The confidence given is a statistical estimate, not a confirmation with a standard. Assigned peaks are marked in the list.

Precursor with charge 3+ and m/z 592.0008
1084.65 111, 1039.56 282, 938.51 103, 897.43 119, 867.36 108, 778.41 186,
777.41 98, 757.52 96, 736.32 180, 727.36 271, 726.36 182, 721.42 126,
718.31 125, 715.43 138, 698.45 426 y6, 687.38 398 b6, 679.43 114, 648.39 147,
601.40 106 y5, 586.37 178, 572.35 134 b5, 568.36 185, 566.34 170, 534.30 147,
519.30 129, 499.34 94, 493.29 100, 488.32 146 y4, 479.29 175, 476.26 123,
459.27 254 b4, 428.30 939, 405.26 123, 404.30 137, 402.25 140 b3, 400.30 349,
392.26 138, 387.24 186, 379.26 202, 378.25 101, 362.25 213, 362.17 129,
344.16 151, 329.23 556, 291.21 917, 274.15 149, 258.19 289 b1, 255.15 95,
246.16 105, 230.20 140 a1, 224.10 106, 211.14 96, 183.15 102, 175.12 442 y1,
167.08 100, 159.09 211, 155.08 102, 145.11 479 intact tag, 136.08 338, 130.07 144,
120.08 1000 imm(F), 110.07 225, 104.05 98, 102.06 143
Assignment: [iTRAQ4plex]-LSGGIDFNQPLVITR
Match confidence: 99%
Close rivals: none in contention
Precursor mass error: -5.7 ppm; Matched intensity: 29%; Protein match: PDZ and LIM domain protein 3 (Pdlim3, O70209); Species: Mus musculus

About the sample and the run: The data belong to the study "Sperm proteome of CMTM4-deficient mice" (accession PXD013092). Origin (species): Mus musculus. Conditions of this sample: material: sperm; itraq mix: Cmtm4 knockout and wild type. Digestion enzyme: trypsin. The data come from Q Exactive.